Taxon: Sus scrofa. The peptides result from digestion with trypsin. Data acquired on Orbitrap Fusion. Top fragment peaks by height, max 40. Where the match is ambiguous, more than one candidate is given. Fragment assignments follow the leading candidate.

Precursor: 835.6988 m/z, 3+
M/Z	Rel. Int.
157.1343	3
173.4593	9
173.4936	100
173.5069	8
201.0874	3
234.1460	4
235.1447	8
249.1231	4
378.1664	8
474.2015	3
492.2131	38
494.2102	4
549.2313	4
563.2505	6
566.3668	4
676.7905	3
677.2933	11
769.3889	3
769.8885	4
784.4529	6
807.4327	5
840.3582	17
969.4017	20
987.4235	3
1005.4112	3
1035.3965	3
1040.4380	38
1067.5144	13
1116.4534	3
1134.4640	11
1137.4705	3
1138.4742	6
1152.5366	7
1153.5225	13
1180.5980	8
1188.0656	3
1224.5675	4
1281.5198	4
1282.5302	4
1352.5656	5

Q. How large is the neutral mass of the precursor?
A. (m/z − 1.00728) × 3 = 2504.075 Da.

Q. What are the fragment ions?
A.
- 201.0874: int. AE
- 234.1460: y(2)
- 235.1447: a(2)
- 378.1664: b(3)
- 474.2015: y(4)-H2O
- 492.2131: y(4)
- 563.2505: y(5)
- 677.2933: y(6)
- 840.3582: y(7)
- 969.4017: y(8)
- 1040.4380: y(9)
- 1116.4534: b(9)-H2O
- 1134.4640: b(9)
- 1153.5225: y(10)
- 1224.5675: y(11)
- 1352.5656: b(11)

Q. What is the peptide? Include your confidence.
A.
- VYDYYETAEFAIAEYNAPC[Carboxymethyl]SK [very strong, 99%]

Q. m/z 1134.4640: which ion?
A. Assignment for m/z 1134.4640: b(9), i.e. the first 9 residues (VYDYYETAE), charge 1+.

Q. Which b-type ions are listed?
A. b3, b9 and b11.

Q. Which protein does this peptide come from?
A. Alpha-2-macroglobulin (A2M, A0A8D1JCS4), residues 1501 to 1521; it is shared, with other genes numbering 5.

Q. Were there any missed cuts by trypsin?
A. None.